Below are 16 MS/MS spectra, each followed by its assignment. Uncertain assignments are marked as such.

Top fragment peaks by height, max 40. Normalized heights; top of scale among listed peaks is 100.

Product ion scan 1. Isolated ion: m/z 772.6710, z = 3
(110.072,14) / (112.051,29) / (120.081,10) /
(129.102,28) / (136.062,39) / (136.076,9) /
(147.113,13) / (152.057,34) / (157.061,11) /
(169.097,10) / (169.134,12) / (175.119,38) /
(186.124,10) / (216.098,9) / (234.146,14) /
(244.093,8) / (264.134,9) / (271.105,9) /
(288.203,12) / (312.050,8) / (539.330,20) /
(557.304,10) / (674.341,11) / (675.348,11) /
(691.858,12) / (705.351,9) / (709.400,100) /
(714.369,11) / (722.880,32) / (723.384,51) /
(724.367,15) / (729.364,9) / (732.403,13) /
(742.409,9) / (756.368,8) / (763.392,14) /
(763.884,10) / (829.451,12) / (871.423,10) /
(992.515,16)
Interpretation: no confident match

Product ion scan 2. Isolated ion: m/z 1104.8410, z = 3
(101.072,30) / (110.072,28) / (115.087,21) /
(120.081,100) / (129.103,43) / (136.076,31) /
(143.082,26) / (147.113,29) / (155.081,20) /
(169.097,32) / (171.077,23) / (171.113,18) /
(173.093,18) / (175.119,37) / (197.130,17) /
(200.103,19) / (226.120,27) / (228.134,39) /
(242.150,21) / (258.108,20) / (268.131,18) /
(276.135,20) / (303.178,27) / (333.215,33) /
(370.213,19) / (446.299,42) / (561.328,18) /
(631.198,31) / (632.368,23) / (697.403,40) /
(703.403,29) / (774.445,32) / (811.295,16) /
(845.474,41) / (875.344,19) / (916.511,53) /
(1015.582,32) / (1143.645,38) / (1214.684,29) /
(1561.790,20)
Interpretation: none found

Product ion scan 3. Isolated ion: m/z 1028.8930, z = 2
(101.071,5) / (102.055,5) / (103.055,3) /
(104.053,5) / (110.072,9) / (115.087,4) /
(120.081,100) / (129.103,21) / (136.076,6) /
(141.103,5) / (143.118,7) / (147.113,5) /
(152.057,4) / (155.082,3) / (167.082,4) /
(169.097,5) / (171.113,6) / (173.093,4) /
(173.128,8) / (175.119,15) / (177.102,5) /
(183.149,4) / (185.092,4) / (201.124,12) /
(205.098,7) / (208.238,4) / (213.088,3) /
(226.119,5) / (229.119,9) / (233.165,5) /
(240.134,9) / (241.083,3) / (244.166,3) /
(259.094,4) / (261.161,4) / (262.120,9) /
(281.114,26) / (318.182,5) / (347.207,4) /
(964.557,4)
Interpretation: not identified

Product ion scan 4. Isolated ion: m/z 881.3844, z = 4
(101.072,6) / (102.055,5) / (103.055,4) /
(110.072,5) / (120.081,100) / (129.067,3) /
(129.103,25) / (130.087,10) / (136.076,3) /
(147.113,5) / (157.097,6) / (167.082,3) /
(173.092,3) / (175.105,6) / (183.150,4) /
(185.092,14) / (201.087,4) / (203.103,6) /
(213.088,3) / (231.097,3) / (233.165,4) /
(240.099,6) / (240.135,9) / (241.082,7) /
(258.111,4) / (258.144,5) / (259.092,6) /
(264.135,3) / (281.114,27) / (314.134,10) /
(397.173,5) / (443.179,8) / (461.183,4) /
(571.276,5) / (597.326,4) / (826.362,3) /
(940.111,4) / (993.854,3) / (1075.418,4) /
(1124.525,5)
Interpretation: TTEEQPSEEKPLEEKPAEEETVHEDTSS(ph)EK
Certainty: 0.15
Runners-up: TTEEQPSEEKPLEEKPAEEETVHEDTS(ph)SEK, probability 0.15; TTEEQPSEEKPLEEKPAEEETVHEDT(ph)SSEK, probability 0.10; TTEEQPSEEKPLEEKPAEEET(ph)VHEDTSSEK, probability 0.10
Fragment annotation for the first candidate:
(101.072,6) (immonium Q) / (102.055,5) (immonium E) / (103.055,4) (?) /
(110.072,5) (immonium H) / (120.081,100) (?) / (129.067,3) (?) /
(129.103,25) (y1-H2O) / (130.087,10) (y1-NH3) / (136.076,3) (?) /
(147.113,5) (y1) / (157.097,6) (?) / (167.082,3) (?) /
(173.092,3) (y3-H3PO4^2) / (175.105,6) (a2) / (183.150,4) (?) /
(185.092,14) (b2-H2O) / (201.087,4) (?) / (203.103,6) (b2) /
(213.088,3) (?) / (231.097,3) (?) / (233.165,4) (?) /
(240.099,6) (?) / (240.135,9) (?) / (241.082,7) (?) /
(258.111,4) (?) / (258.144,5) (y2-H2O) / (259.092,6) (?) /
(264.135,3) (?) / (281.114,27) (?) / (314.134,10) (b3-H2O) /
(397.173,5) (?) / (443.179,8) (b4-H2O) / (461.183,4) (b4) /
(571.276,5) (PSEEK internal) / (597.326,4) (PLEEK internal) / (826.362,3) (?) /
(940.111,4) (?) / (993.854,3) (?) / (1075.418,4) (?) /
(1124.525,5) (?)

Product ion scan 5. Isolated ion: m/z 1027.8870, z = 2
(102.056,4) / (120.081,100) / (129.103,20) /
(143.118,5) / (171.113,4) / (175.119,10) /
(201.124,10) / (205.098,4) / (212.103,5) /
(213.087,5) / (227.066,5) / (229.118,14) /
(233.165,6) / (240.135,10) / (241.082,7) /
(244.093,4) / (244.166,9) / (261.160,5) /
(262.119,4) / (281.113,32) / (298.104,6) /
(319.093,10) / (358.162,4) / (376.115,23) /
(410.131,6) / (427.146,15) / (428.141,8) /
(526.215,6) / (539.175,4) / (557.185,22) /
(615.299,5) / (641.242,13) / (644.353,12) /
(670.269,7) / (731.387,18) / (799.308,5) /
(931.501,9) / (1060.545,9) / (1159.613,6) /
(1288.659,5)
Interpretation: no peptide assigned

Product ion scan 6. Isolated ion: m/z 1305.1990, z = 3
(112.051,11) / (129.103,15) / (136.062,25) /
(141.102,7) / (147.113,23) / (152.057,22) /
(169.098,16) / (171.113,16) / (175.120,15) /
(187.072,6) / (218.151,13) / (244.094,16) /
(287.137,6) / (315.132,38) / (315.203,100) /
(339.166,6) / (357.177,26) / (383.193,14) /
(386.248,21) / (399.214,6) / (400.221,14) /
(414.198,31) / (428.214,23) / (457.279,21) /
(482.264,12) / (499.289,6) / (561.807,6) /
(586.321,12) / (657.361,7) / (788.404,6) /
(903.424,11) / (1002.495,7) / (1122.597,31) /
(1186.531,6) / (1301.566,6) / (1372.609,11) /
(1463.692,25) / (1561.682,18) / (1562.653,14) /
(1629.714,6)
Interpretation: unknown

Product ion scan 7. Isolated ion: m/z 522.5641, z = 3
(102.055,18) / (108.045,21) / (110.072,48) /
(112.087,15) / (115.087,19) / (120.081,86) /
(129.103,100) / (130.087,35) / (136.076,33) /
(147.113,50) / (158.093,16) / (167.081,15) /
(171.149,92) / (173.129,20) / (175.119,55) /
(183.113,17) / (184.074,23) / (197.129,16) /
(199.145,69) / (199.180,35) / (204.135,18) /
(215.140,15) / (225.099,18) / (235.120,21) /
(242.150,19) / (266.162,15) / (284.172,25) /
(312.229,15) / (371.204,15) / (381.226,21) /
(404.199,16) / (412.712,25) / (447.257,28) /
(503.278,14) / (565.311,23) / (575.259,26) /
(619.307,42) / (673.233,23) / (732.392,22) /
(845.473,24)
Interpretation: SRS(ph)FDVNDPSPHK
Certainty: 0.45
Runners-up: S(ph)RSFDVNDPSPHK, probability 0.45
Fragment annotation for the first candidate:
(102.055,18) (?) / (108.045,21) (?) / (110.072,48) (immonium H) /
(112.087,15) (immonium R-NH3) / (115.087,19) (?) / (120.081,86) (immonium F) /
(129.103,100) (y1-H2O) / (130.087,35) (y1-NH3) / (136.076,33) (?) /
(147.113,50) (y1) / (158.093,16) (?) / (167.081,15) (?) /
(171.149,92) (?) / (173.129,20) (?) / (175.119,55) (?) /
(183.113,17) (?) / (184.074,23) (?) / (197.129,16) (?) /
(199.145,69) (?) / (199.180,35) (?) / (204.135,18) (?) /
(215.140,15) (?) / (225.099,18) (?) / (235.120,21) (?) /
(242.150,19) (?) / (266.162,15) (y2-H2O) / (284.172,25) (y2) /
(312.229,15) (?) / (371.204,15) (?) / (381.226,21) (y3) /
(404.199,16) (?) / (412.712,25) (?) / (447.257,28) (?) /
(503.278,14) (?) / (565.311,23) (y5) / (575.259,26) (b5-H3PO4) /
(619.307,42) (?) / (673.233,23) (b5) / (732.392,22) (?) /
(845.473,24) (?)

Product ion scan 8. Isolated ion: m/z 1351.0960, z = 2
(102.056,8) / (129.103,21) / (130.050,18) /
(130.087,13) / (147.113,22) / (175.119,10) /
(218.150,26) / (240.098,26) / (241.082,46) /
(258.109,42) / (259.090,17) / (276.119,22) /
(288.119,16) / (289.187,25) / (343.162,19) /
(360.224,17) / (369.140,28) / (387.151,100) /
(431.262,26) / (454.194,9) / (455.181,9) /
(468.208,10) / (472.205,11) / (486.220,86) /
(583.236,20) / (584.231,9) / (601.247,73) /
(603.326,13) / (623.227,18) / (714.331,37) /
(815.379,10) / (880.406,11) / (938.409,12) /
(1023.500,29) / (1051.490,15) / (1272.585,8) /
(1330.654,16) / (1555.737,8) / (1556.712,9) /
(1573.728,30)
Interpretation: no peptide assigned

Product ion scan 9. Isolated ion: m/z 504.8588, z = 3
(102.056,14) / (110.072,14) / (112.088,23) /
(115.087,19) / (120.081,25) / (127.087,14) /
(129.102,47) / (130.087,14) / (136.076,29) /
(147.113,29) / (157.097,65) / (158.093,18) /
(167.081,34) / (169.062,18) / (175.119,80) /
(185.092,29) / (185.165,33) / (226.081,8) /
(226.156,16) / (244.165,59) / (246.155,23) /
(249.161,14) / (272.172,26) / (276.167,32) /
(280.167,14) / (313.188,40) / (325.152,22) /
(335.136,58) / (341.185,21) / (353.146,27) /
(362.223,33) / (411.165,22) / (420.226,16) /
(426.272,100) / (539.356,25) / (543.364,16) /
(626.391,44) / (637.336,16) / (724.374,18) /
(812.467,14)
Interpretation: not identified

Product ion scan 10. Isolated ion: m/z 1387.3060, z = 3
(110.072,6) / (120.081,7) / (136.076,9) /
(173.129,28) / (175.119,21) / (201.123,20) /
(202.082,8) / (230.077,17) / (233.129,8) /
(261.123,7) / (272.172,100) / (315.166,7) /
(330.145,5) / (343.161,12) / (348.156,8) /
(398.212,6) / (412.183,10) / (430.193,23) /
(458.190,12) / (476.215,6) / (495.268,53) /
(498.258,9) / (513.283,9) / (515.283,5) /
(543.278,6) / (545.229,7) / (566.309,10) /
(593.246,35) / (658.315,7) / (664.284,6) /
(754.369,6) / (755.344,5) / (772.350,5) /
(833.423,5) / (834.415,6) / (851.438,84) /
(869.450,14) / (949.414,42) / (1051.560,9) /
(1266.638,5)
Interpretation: no reliable match

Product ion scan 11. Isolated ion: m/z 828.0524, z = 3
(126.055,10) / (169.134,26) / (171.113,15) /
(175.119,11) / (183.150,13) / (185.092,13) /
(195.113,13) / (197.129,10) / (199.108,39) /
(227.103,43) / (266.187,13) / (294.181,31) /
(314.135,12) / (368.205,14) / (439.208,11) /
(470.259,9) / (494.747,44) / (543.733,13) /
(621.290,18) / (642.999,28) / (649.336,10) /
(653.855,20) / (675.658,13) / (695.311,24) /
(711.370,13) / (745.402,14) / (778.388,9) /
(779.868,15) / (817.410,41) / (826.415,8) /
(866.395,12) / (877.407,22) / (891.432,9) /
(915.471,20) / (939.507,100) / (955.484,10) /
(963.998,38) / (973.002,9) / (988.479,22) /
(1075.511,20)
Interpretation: GGGGGGYSASQGYYGIGGGYRGGGRGR with an M+1 precursor
Certainty: 0.25
Fragment annotation:
(126.055,10) (?) / (169.134,26) (?) / (171.113,15) (?) /
(175.119,11) (y1) / (183.150,13) (?) / (185.092,13) (?) /
(195.113,13) (?) / (197.129,10) (?) / (199.108,39) (?) /
(227.103,43) (?) / (266.187,13) (?) / (294.181,31) (?) /
(314.135,12) (?) / (368.205,14) (?) / (439.208,11) (?) /
(470.259,9) (?) / (494.747,44) (?) / (543.733,13) (?) /
(621.290,18) (?) / (642.999,28) (?) / (649.336,10) (?) /
(653.855,20) (?) / (675.658,13) (?) / (695.311,24) (?) /
(711.370,13) (?) / (745.402,14) (?) / (778.388,9) (?) /
(779.868,15) (?) / (817.410,41) (?) / (826.415,8) (?) /
(866.395,12) (?) / (877.407,22) (?) / (891.432,9) (?) /
(915.471,20) (?) / (939.507,100) (?) / (955.484,10) (?) /
(963.998,38) (?) / (973.002,9) (?) / (988.479,22) (y20^2) /
(1075.511,20) (?)

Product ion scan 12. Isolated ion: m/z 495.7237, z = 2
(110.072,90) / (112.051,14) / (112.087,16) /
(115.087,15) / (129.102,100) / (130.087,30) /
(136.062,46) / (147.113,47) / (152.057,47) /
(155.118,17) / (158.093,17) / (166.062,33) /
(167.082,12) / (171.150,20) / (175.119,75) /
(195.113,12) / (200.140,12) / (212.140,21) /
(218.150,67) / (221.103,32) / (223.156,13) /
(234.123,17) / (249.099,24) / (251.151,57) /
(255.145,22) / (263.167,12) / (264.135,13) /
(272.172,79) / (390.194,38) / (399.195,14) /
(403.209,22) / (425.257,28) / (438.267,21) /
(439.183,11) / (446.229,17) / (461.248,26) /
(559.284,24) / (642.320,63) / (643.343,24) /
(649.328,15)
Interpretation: IHT(ph)GTEPR
Certainty: 0.90
Fragment annotation:
(110.072,90) (immonium H) / (112.051,14) (?) / (112.087,16) (immonium R-NH3) /
(115.087,15) (?) / (129.102,100) (?) / (130.087,30) (?) /
(136.062,46) (?) / (147.113,47) (?) / (152.057,47) (?) /
(155.118,17) (?) / (158.093,17) (y1-NH3) / (166.062,33) (?) /
(167.082,12) (?) / (171.150,20) (?) / (175.119,75) (y1) /
(195.113,12) (?) / (200.140,12) (?) / (212.140,21) (?) /
(218.150,67) (?) / (221.103,32) (?) / (223.156,13) (a2) /
(234.123,17) (?) / (249.099,24) (?) / (251.151,57) (b2) /
(255.145,22) (y2-NH3) / (263.167,12) (?) / (264.135,13) (?) /
(272.172,79) (y2) / (390.194,38) (y7-H3PO4^2) / (399.195,14) (?) /
(403.209,22) (?) / (425.257,28) (?) / (438.267,21) (?) /
(439.183,11) (y7^2) / (446.229,17) (?) / (461.248,26) (?) /
(559.284,24) (y5) / (642.320,63) (y6-H3PO4) / (643.343,24) (?) /
(649.328,15) (?)

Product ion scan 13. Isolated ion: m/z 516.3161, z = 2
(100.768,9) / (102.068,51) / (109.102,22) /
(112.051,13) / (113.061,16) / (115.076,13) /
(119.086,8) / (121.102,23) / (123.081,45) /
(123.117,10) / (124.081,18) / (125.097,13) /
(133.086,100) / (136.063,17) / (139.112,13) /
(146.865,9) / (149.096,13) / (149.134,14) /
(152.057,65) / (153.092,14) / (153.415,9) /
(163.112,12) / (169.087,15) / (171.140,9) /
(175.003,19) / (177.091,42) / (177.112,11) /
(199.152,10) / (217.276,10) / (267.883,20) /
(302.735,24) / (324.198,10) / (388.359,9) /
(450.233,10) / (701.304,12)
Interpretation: unidentified

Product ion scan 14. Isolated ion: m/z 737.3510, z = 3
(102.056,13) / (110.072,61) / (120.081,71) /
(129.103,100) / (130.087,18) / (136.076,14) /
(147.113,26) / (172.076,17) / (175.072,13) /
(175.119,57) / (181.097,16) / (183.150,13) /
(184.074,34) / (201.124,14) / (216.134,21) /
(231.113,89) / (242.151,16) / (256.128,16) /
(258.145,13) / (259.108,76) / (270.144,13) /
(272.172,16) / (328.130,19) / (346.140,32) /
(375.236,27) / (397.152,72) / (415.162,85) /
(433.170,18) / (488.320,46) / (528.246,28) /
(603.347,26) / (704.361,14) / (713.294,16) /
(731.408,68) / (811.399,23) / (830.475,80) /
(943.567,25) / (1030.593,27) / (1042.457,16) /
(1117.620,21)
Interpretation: not identified

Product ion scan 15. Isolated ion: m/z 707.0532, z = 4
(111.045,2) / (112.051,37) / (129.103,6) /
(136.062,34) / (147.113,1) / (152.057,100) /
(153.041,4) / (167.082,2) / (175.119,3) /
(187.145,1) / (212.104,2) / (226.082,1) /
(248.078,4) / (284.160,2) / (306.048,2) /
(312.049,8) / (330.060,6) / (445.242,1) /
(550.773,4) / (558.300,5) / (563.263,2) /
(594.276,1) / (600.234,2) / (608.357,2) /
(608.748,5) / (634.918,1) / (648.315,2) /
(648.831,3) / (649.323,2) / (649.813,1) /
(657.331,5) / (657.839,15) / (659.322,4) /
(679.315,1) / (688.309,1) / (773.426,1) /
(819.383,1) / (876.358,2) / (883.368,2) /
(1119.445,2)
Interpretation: unidentified

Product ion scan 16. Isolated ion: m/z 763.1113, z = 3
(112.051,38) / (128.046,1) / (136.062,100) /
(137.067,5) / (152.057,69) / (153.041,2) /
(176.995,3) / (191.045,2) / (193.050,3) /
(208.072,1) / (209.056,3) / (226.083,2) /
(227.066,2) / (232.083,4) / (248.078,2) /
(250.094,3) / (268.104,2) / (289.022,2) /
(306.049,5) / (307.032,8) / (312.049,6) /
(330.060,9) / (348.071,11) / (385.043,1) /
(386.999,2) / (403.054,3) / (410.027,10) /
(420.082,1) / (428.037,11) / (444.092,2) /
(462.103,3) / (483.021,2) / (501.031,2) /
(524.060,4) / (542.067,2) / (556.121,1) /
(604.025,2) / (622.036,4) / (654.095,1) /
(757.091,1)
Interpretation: no confident match

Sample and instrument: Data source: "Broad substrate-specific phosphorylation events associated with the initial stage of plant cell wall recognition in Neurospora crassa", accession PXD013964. The sample material stems from Neurospora crassa. The sample was digested using trypsin. For these measurements the instrument was Q Exactive.